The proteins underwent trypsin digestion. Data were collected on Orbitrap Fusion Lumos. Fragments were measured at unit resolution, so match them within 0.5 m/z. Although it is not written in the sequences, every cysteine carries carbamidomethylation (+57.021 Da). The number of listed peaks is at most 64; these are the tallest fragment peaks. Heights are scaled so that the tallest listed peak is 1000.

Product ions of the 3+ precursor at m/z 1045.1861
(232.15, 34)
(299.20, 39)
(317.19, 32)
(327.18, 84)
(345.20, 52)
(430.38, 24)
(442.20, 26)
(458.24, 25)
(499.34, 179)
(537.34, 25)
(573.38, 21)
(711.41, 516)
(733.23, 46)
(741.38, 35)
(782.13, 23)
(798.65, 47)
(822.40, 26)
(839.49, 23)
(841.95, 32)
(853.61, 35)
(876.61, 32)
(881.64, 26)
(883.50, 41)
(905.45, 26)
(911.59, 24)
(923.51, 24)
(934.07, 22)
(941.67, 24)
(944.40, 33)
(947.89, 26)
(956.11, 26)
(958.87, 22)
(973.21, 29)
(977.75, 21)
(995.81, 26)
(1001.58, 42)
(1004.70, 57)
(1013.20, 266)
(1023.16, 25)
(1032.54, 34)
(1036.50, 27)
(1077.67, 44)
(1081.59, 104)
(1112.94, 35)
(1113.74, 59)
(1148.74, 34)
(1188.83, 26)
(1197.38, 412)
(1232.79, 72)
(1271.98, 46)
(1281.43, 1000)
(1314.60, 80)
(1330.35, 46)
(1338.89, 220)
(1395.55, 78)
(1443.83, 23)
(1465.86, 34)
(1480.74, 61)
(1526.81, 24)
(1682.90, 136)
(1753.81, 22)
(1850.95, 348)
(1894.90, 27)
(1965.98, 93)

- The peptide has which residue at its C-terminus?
  R, that is, arginine.

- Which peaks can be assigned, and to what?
  232.15 b3, 317.19 a4, 327.18 b4-H2O, 345.20 b4, 458.24 b5, 499.34 y5, 573.38 b6, 711.41 y7, 741.38 b8, 798.65 y23 3+, 839.49 y16 2+, 1013.20 y19 2+, 1077.67 y20 2+, 1081.59 y11, 1112.94 y21 2+, 1148.74 y22 2+, 1197.38 y23 2+, 1232.79 y24 2+, 1281.43 y25 2+, 1338.89 y26 2+, 1395.55 y27 2+, 1465.86 y14

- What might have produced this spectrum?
  SGSIIDPAPAAEPYSPDRIDAALDPDAGPVR (prob. 99%)

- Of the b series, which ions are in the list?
  b3, b4, b5, b6 and b8.

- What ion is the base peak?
  The ion observed at m/z 1281.43 is y25 2+. It represents the last 25 residues (PAPAAEPYSPDRIDAALDPDAGPVR), charge 2+.

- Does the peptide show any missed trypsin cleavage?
  After R18; 1 in total.

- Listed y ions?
  y5, y7, y11, y14, y16, y19, y20, y21, y22, y23, y24, y25, y26 and y27.